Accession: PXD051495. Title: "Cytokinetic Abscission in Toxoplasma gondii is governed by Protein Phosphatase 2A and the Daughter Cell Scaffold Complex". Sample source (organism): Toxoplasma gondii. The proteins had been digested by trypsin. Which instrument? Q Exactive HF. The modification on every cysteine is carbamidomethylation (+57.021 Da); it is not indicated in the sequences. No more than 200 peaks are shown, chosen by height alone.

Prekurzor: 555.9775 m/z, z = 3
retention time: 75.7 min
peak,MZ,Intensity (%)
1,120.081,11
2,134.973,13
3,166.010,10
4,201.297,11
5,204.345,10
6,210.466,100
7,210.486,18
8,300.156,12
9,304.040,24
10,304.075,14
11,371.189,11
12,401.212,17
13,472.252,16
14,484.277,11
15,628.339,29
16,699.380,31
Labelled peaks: 401.212 -> y(3) +PER; 472.252 -> y(4) +A; 628.339 -> y(6) +GV; 699.380 -> y(7) +A; 300.156 -> b(3) +IDA
Candidate peptides:
  IDAILAGELAAGVAPER: 0.90
Mods: none; Chemical formula: C73H124N20O24; Error: +0.6 ppm; Cleavages seen: 5 of 16; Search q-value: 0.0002; Observed mass: 1664.911 Da; Residues the ladder does not order: I1-A3, I4-A10, G12-V13, P15-R17